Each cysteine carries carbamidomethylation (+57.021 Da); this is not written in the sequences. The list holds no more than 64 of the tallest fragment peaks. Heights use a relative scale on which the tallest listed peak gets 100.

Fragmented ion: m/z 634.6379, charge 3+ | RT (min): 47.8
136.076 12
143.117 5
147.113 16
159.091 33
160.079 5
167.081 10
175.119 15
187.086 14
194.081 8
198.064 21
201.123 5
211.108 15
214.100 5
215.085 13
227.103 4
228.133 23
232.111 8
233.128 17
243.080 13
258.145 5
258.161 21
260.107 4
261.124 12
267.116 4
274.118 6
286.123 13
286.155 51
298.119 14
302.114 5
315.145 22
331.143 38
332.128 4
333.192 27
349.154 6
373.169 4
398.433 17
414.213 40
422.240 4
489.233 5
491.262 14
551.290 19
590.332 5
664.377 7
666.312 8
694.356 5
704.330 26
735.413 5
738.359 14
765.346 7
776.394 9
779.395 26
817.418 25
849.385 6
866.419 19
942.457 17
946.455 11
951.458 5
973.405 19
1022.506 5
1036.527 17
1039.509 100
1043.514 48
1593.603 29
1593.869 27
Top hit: MDSAVLNQPELAGQSADR
Estimated confidence: 0.90
PTMs: none
Elemental formula: C77H128N24O30S
Calculated monoisotopic mass: 1900.8949 Da
Error: -1.6 ppm
Matched intensity: 14%
Bonds covered: 5 of 17
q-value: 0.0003
Observed mass: 1900.892 Da
Ions assigned:
136.076 12 ?
143.117 5 ?
147.113 16 ?
159.091 33 ?
160.079 5 ?
167.081 10 ?
175.119 15 y1+
187.086 14 ?
194.081 8 ?
198.064 21 ?
201.123 5 ?
211.108 15 ?
214.100 5 ?
215.085 13 ?
227.103 4 ?
228.133 23 ?
232.111 8 ?
233.128 17 ?
243.080 13 ?
258.145 5 ?
258.161 21 ?
260.107 4 ?
261.124 12 ?
267.116 4 ?
274.118 6 ?
286.123 13 ?
286.155 51 ?
298.119 14 ?
302.114 5 ?
315.145 22 ?
331.143 38 ?
332.128 4 ?
333.192 27 ?
349.154 6 ?
373.169 4 ?
398.433 17 ?
414.213 40 ?
422.240 4 ?
489.233 5 ?
491.262 14 ?
551.290 19 ?
590.332 5 ?
664.377 7 ?
666.312 8 ?
694.356 5 ?
704.330 26 y7+
735.413 5 ?
738.359 14 ?
765.346 7 ?
776.394 9 y15-NH3++
779.395 26 ?
817.418 25 y8+
849.385 6 ?
866.419 19 ?
942.457 17 ?
946.455 11 y9+
951.458 5 precursor++
973.405 19 ?
1022.506 5 ?
1036.527 17 ?
1039.509 100 ?
1043.514 48 y10+
1593.603 29 ?
1593.869 27 ?
Another precursor seems to contribute: VSNHLLAASDDGEVSAWK/3 at m/z 633.65, with y1+ 147.113, y2+ 333.192, y4+ 491.262, b5+ 551.290, y5+ 590.332, b6+ 664.377, b7+ 735.413

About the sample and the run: Species of origin: Schistosoma mansoni. The sample: material: esophageal fragment of adult worm; time: adult, 45 days after mouse infection. Proteins were cut into peptides with trypsin. The instrument was Q Exactive HF.